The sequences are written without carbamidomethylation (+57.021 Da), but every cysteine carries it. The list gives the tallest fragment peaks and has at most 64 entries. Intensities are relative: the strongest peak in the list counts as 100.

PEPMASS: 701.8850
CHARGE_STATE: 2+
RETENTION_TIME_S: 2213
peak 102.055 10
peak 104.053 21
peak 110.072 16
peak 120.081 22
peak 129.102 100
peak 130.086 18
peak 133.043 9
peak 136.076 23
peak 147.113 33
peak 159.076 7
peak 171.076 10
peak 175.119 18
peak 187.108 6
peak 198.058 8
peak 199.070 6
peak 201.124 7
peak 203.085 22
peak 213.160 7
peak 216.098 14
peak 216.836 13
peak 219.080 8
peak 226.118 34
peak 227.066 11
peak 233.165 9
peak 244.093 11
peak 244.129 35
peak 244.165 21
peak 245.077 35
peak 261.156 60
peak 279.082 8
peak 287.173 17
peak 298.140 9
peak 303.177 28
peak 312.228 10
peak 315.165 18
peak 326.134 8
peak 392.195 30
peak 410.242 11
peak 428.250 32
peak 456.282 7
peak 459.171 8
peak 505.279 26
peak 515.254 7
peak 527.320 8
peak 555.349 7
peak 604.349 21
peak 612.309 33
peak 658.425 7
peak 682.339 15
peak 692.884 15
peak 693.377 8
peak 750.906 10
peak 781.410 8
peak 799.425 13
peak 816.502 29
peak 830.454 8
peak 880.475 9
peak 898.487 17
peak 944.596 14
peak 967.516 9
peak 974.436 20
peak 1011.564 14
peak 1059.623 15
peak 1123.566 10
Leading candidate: EDVDKIVVLMNK
Certainty: 0.99
Elemental formula: C61H107N15O20S
Calculated monoisotopic mass: 1401.7538 Da
Observed mass: 1401.755 Da
Order taken from the database: E1-D2, I6-V7
Fragment matches: [(147.113, "y1"), (261.156, "y2"), (392.195, "y3"), (505.279, "y4"), (604.349, "y5"), (816.502, "y7"), (944.596, "y8"), (1059.623, "y9"), (245.077, "b2"), (459.171, "b4"), (799.425, "b7"), (898.487, "b8"), (1011.564, "b9"), (129.102, "y1-18"), (130.086, "y1-17"), (244.129, "y2-17"), (227.066, "b2-18"), (326.134, "b3-18"), (682.339, "b6-18"), (781.410, "b7-18"), (880.475, "b8-18"), (102.055, "a1"), (692.884, "p-18(2+)"), (693.377, "p-17(2+)"), (213.160, "int. IV"), (312.228, "int. IVV"), (456.282, "int. VDKI"), (104.053, "imm. M")]

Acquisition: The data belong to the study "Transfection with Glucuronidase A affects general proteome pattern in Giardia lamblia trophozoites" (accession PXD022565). Sample source (organism): Giardia duodenalis assemblage B. Sample conditions: strain: WBC6; material: trophozoites; genotype: wild type (untransfected); medium: modified TYI-S-33. The peptides result from digestion with trypsin. For these measurements the instrument was Q Exactive HF and fragmentation was done by HCD.